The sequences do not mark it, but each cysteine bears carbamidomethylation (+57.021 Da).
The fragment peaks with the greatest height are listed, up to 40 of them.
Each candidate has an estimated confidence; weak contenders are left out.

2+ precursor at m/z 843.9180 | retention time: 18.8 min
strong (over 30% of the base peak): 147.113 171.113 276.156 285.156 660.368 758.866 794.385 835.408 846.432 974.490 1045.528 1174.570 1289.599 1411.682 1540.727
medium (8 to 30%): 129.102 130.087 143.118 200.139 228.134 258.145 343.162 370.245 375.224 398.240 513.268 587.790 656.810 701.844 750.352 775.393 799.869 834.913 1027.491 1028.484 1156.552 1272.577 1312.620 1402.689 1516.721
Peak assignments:
m/z 129.102: y1-H2O
m/z 130.087: y1-NH3
m/z 143.118: a2
m/z 147.113: y1
m/z 171.113: b2
m/z 200.139: internal-NL-CO
m/z 228.134: internal-NL
m/z 258.145: y2-H2O
m/z 276.156: y2
m/z 285.156: b3
m/z 343.162: internal-NLD
m/z 370.245: a4
m/z 375.224: y3
m/z 398.240: b4
m/z 513.268: b5
m/z 587.790: y10 2+
m/z 656.810: b12 2+
m/z 660.368: y5
m/z 701.844: y12 2+
m/z 750.352: y13-NH3 2+
m/z 758.866: y13 2+
m/z 775.393: y6
m/z 794.385: y14 2+
m/z 834.913: prec-H2O 2+
m/z 835.408: prec-NH3 2+
m/z 846.432: y7
m/z 974.490: y8
m/z 1045.528: y9
m/z 1156.552: y10-H2O
m/z 1174.570: y10
m/z 1272.577: y11-NH3
m/z 1289.599: y11
m/z 1312.620: b12
m/z 1402.689: y12
m/z 1411.682: b13
m/z 1516.721: y13
m/z 1540.727: b14
Peptide call: VANLDEAQADREVEK - very strong
Mods: none
Chemical formula: C69H115N21O28
Precursor error: -0.4 ppm
Share of listed intensity explained: 97%
Source protein: Glycine--tRNA ligase beta subunit (glyS, Q7MB99)
Position in protein: 58-72
Organism: Photorhabdus laumondii
Stretches of unproven order: R11-E12

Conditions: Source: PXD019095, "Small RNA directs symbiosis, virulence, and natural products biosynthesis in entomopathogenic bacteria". Derived from Photorhabdus laumondii. The proteins had been digested by trypsin. Recorded on Q Exactive.